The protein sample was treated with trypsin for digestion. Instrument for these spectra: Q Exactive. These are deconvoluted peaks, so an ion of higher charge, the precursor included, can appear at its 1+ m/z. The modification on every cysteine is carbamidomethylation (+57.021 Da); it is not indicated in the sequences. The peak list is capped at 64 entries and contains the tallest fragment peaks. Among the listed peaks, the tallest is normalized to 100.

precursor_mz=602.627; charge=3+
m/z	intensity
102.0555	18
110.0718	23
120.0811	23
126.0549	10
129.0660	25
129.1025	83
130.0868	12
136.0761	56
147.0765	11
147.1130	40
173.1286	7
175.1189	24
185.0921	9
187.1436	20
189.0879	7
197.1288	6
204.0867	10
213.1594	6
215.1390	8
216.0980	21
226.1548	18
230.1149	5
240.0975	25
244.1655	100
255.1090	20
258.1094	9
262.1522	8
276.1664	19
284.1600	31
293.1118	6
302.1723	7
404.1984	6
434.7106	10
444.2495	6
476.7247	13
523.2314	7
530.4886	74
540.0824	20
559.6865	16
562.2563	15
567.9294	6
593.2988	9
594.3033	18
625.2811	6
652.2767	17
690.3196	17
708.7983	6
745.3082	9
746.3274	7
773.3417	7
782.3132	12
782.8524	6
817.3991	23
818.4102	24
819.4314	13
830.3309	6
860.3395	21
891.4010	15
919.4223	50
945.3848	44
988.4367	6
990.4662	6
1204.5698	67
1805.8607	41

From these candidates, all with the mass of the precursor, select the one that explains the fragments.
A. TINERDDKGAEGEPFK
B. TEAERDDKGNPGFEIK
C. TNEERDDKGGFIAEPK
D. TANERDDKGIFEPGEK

Best fit: C

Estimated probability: 99%
Assignments: 244.17 -> y2, 129.10 -> y1-H2O, 1805.86 -> p, 147.11 -> y1, 120.08 -> Imm-F, 216.10 -> b2, 860.34 -> b7, 226.15 -> y2-H2O, 102.06 -> Imm-E, 130.09 -> y1-NH3, 745.31 -> b6, 523.23 -> b9^2, 773.34 -> b14-NH3^2, 444.25 -> y4, 625.28 -> b11^2, 988.44 -> b8